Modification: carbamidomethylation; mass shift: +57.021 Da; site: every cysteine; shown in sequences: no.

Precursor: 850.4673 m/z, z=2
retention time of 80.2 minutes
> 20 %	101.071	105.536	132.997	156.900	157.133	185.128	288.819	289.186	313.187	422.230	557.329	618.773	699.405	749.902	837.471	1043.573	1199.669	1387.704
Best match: ALQSTGVDTKPVVDAAK (prob. 90%)
Modified residues: none
Molecular formula: C73H126N20O26
Error: +2.8 ppm
Bonds covered: 6 of 16
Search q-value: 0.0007
Protein match: Rhodanese domain-containing protein (LOC112291749, A0A2K1JG14)
Location: 157-173
Residues the ladder does not order: A1-L2, S4-T5, G6-V7, D8-K10, P11-D14, A15-K17
Peak assignments: 289.186 [y3], 699.405 [y7], 1043.573 [y10], 1199.669 [y12], 185.128 [b2], 313.187 [b3], 157.133 [a2], 101.071 [Q immonium]

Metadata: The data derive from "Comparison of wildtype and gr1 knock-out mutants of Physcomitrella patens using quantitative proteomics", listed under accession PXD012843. The sample originates from Physcomitrium patens. Sample details: material: protonema; treatment: low light; mixed genotypes: wild type background (plastid roGFP2 sensor line) and gr1 knockout. Digestion: trypsin. How were the spectra acquired? On Q Exactive, using HCD.